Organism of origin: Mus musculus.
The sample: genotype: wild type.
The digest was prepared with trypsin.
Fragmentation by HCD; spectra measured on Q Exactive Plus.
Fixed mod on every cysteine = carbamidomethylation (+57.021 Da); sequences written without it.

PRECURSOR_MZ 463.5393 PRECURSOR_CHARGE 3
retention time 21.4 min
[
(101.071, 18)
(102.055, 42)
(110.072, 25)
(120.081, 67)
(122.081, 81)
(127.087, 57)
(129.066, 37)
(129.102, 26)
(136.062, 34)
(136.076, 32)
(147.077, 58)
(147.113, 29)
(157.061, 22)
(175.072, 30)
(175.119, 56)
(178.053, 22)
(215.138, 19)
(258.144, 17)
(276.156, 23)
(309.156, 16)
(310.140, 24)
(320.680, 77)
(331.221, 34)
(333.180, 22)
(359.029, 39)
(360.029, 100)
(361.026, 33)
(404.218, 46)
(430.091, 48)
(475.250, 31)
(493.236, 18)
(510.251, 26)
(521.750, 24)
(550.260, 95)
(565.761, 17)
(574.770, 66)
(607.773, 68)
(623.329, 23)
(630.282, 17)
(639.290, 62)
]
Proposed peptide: SSDGGSEEPPDRR
Estimated confidence: 0.99
Molecular formula: C53H85N19O25; Calculated monoisotopic mass: 1387.5964 Da; Mass error: -0.2 ppm; Share of listed intensity explained: 36%; Bond coverage: 7 of 12; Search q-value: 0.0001; Source protein: Protein TANC2 (Tanc2, A2A690); Taxon: Mus musculus; Measured neutral mass: 1387.596 Da; Order not shown by the fragments: S6-E8, P9-D11
Peak annotations:
y10^2+: 550.260
y5^2+: 320.680
y11^2+: 607.773
a2: 147.077
y1: 175.119
Imm-E: 102.055
y2: 331.221
b2: 175.072
y9^2+: 521.750
PPD internal: 310.140
y5-NH3: 623.329
b2-H2O: 157.061
y8^2+: 493.236